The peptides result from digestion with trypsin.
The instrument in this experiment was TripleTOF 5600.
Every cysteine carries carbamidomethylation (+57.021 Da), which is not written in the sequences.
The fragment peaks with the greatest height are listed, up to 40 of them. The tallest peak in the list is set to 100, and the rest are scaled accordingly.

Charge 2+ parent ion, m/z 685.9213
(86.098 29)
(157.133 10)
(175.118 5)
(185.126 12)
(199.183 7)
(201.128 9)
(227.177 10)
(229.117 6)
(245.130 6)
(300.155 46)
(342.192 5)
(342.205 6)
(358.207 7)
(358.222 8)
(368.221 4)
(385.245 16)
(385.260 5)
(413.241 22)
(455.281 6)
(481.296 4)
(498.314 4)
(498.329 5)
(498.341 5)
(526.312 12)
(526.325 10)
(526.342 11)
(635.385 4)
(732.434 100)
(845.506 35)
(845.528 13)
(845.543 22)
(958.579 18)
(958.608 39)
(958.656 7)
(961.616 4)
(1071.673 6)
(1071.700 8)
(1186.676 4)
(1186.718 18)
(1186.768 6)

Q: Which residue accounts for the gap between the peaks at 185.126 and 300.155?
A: Peak-to-peak difference 115.029; matches aspartate (D), residue mass 115.027.

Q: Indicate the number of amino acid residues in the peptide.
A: It contains 12 residues.

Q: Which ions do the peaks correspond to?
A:
ion	m/z
imm L/I	86.098
a2	157.133
y1	175.118
b2	185.126
internal IL	227.177
internal DI	229.117
internal PF	245.130
b3	300.155
internal DIL	342.205
y3-NH3	358.207
a4	385.245
b4	413.241
a5	498.329
b5	526.325
y5	635.385
y6	732.434
y7	845.528
y8	958.608
y9	1071.700
y10	1186.718

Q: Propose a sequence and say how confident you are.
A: LADILIPFLVTR - 0.99

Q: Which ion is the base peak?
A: m/z 732.434, ion y6, the last 6 residues (PFLVTR), charge 1+.